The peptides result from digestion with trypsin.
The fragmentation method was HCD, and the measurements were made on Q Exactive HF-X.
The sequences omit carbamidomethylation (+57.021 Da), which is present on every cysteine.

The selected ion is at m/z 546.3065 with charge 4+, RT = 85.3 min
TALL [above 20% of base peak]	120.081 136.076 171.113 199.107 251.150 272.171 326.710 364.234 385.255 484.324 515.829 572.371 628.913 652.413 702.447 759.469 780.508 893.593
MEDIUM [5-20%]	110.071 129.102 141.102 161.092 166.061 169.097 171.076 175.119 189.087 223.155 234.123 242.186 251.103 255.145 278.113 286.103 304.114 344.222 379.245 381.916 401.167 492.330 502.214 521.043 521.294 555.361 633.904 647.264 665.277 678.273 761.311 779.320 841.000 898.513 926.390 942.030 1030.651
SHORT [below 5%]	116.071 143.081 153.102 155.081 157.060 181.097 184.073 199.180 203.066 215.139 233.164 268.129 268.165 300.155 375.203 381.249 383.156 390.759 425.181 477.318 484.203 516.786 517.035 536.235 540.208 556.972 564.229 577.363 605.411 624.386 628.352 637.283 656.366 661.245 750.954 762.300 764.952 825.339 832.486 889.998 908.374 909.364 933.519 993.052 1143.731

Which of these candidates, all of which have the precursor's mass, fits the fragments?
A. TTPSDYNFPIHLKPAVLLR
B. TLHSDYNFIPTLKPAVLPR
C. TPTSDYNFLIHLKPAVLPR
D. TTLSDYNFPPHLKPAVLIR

Best fit: C

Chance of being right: 0.98
Fragment assignments:
110.071,imm. H
120.081,imm. F
136.076,imm. Y
141.102,internal PA-CO
161.092,internal TS-CO
169.097,internal PA
171.076,internal TS-H2O
171.113,a2+
175.119,y1+
181.097,b2-H2O+
189.087,internal TS
199.107,b2+
203.066,internal SD
223.155,internal IH-CO
242.186,internal LK
251.150,internal IH
255.145,y2-NH3+
268.165,internal PAV
272.171,y2+
278.113,internal YN
286.103,internal TSD-H2O
300.155,b3+
304.114,internal TSD
326.710,y6++
344.222,y9+++
364.234,internal LIH
375.203,internal NFL
379.245,internal HLK
381.249,internal PAVL
381.916,y10+++
385.255,y3+
390.759,y7++
401.167,internal PTSD
425.181,internal YNF
477.318,internal LIHL
484.203,b5-H2O+
484.324,y4+
492.330,internal IHLK
502.214,b5+
515.829,y9++
521.043,y18++++
521.294,y18++++ isotope
540.208,internal DYNF
555.361,y5+
564.229,internal PTSDY
572.371,y10++
628.352,y16+++
628.913,y11++
637.283,a6+
647.264,b6-H2O+
652.413,y6+
665.277,b6+
678.273,internal PTSDYN
702.447,y12++
750.954,y13-NH3++
759.469,y13++
761.311,b7-H2O+
762.300,b7-NH3+
779.320,b7+
780.508,y7+
832.486,y14-NH3++
841.000,y14++
889.998,y15-NH3++
893.593,y8+
898.513,y15++
908.374,b8-H2O+
909.364,b8-NH3+
926.390,b8+
933.519,y16-NH3++
942.030,y16++
1030.651,y9+
1143.731,y10+